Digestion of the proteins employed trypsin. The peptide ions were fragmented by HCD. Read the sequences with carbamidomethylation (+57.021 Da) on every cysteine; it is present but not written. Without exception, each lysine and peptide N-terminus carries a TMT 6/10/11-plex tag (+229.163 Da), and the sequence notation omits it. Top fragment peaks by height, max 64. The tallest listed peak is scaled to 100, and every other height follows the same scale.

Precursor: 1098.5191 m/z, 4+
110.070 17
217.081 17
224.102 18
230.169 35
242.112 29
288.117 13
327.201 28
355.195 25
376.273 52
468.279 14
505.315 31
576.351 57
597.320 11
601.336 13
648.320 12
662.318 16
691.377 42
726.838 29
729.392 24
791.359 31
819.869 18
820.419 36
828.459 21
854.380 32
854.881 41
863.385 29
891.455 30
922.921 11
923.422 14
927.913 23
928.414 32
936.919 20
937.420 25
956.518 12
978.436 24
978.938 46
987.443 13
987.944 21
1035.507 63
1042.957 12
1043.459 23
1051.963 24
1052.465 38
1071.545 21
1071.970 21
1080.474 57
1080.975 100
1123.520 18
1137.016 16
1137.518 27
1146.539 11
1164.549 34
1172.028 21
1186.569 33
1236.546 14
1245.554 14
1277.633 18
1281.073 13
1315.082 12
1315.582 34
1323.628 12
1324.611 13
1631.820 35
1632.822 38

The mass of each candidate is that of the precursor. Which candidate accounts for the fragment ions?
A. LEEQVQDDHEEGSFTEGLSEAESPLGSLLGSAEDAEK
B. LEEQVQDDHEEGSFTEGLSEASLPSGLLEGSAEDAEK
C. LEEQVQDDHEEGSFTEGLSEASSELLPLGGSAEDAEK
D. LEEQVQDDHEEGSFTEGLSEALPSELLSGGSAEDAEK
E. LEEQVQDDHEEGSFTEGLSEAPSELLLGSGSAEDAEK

The answer is B. Count of matched b and y ions: 24 for A, 27 for B, 24 for C, 24 for D and 24 for E.

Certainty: 99%
Peak assignments: 376.273 y1, 505.315 y2, 576.351 y3, 691.377 y4, 820.419 y5, 891.455 y6, 1035.507 y8, 1164.549 y9, 1277.633 y10, 1631.820 y14, 601.336 b3, 729.392 b4, 828.459 b5, 956.518 b6, 1071.545 b7, 1186.569 b8, 1323.628 b9, 662.318 b9++, 726.838 b10++, 791.359 b11++, 819.869 b12++, 863.385 b13++, 936.919 b14++, 987.443 b15++, 1051.963 b16++, 1080.474 b17++, 1137.016 b18++, 1146.539 y9-H2O, 854.380 b13-H2O++, 927.913 b14-H2O++, 928.414 b14-NH3++, 978.436 b15-H2O++, 978.938 b15-NH3++, 1042.957 b16-H2O++, 1043.459 b16-NH3++, 1071.970 b17-NH3++, 1172.028 b19-NH3++, 1236.546 b20-NH3++, 1315.082 b22-H2O++, 1315.582 b22-NH3++, 217.081 internal SE, 224.102 internal PSG-H2O, 242.112 internal PSG, 288.117 internal TEG, 355.195 internal LPSG, 468.279 internal PSGLL, 597.320 internal PSGLLE, 110.070 immonium H, 230.169 cleaved tag, 854.881 b13-H2O++ M+1, 937.420 b14++ M+1, 987.944 b15++ M+1, 1052.465 b16++ M+1, 1080.975 b17++ M+1, 1137.518 b18++ M+1, 1632.822 y14 M+1